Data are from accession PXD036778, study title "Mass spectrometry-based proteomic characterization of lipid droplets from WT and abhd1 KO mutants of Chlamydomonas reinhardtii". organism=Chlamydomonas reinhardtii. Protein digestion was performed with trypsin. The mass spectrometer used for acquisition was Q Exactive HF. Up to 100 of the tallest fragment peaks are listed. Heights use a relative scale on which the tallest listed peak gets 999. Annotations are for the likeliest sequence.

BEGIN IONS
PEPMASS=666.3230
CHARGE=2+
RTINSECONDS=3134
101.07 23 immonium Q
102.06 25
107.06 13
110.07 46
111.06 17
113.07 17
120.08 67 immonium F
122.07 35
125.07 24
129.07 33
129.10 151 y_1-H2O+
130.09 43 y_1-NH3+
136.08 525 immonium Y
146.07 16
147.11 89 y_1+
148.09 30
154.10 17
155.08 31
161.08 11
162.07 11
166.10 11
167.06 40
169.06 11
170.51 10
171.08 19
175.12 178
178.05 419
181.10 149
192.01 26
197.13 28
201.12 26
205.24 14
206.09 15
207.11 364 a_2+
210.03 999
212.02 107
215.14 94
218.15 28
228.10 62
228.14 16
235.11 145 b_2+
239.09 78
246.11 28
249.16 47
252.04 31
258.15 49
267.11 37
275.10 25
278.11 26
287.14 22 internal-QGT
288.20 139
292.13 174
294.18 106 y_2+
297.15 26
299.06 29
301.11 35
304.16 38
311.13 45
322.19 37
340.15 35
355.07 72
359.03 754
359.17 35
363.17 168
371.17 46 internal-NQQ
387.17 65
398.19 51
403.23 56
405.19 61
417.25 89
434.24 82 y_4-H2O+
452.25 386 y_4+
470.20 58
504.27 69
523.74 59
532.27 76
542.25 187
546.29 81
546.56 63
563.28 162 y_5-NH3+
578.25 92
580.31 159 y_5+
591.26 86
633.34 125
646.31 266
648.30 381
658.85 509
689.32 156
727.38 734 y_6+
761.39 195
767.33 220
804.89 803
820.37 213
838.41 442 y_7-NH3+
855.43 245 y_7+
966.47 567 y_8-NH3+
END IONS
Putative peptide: AYNQQFQGTFK
Conf.: 99%
Precursor mass error: +0.6 ppm
Intensity explained: 34%
Bonds covered: 7 of 10
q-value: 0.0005
Order not fixed by the main ion series: A1-Y2, N3-Q4, G8-T9